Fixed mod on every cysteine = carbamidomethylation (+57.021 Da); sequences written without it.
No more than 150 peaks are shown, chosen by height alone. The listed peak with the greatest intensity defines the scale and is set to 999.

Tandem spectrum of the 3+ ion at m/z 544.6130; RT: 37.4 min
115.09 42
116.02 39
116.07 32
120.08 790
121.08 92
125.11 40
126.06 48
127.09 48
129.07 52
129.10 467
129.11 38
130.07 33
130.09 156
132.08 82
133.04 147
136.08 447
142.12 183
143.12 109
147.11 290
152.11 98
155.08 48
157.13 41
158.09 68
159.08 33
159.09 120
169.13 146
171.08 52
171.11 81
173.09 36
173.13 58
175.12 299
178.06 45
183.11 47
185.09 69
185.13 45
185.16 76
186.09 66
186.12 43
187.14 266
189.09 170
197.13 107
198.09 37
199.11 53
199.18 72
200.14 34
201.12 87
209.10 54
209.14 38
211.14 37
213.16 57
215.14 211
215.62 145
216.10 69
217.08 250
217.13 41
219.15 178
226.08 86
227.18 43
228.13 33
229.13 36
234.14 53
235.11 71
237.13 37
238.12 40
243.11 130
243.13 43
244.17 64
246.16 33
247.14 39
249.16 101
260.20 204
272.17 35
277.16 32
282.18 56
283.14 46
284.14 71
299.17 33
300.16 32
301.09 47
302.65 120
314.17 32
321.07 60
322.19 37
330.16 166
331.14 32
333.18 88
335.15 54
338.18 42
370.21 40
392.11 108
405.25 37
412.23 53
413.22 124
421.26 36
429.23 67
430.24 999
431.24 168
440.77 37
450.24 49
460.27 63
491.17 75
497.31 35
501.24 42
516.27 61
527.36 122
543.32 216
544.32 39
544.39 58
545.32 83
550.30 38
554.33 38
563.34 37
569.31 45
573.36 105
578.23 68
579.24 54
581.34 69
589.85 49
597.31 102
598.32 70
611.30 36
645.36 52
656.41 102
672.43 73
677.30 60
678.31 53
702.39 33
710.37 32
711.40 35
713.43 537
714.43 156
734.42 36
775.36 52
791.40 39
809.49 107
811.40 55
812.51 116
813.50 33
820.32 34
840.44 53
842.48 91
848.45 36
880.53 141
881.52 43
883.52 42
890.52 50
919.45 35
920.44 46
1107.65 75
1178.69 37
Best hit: SELVCCAVGLLPSAR
Confidence in the match: confident
PTMs: only the fixed ones | Elemental formula: C68H118N20O22S2 | Intensity explained: 28% | Bonds covered: 10 of 14 | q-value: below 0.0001 | Protein: Serine:threonine protein phosphatase 2A 65 kDa (EmuJ_001104400, A0A068YJ33) | Organism: Echinococcus multilocularis | Observed mass: 1630.817 Da
Peak annotations: 129.11: R immonium; 133.04: C(cam) immonium; 158.09: y1-NH3; 175.12: y1; 189.09: a2; 215.62: y4++; 217.08: b2; 228.13: internal AVG; 229.13: y2-NH3; 246.16: y2; 272.17: y5++; 330.16: b3; 331.14: internal CAV; 333.18: y3; 392.11: internal CCA; 412.23: y4-H2O; 413.22: y4-NH3; 429.23: b4; 430.24: y4; 431.24: y4 13C; 491.17: internal VCCA; 656.41: y6; 713.43: y7; 714.43: y7 13C

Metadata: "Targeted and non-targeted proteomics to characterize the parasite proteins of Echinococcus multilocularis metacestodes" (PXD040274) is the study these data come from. Organism: Echinococcus multilocularis. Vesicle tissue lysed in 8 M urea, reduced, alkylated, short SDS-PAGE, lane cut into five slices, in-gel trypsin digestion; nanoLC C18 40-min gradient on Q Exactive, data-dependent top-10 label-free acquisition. Sample conditions: material: metacestode vesicle tissue; method: nanoLC C18, Q Exactive, data-dependent label-free. The peptides result from digestion with trypsin. Fragmentation mode: HCD.